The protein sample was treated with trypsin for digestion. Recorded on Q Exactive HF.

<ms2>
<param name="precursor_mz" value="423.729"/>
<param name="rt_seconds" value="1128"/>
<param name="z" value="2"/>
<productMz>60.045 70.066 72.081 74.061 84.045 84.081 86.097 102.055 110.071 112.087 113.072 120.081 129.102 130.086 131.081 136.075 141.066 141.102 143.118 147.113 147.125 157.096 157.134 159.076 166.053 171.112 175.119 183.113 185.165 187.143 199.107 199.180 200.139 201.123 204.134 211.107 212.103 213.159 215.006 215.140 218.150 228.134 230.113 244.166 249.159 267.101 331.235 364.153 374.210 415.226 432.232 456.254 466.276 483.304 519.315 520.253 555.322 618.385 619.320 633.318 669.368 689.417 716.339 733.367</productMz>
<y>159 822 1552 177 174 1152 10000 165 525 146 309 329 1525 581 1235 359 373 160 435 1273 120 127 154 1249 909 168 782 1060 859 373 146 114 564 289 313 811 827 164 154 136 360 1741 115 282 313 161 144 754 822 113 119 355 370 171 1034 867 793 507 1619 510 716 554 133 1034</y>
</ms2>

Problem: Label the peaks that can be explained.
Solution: y1 (166.053) | y2 (267.101) | y3 (364.153) | y4 (520.253) | y5 (619.320) | y6 (733.367) | b2 (228.134) | b4 (483.304) | y1-CH4SO (102.055) | y4-CH4SO (456.254) | y5-CH4SO (555.322) | y6-CH4SO (669.368) | y6-NH3 (716.339) | b2-NH3 (211.107) | b4-NH3 (466.276) | a2 (200.139) | int. PT-CO (171.112) | int. PT (199.107) | P immonium (70.066) | V immonium (72.081) | T immonium (74.061) | L/I immonium (86.097) | R-NH3 immonium (112.087)

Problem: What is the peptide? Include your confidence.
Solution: LNVRPTM(+15.99) - near certain

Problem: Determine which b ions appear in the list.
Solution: b2 and b4.

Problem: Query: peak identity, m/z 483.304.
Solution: m/z 483.304 corresponds to b4, i.e. the first 4 residues (LNVR), charge 1+.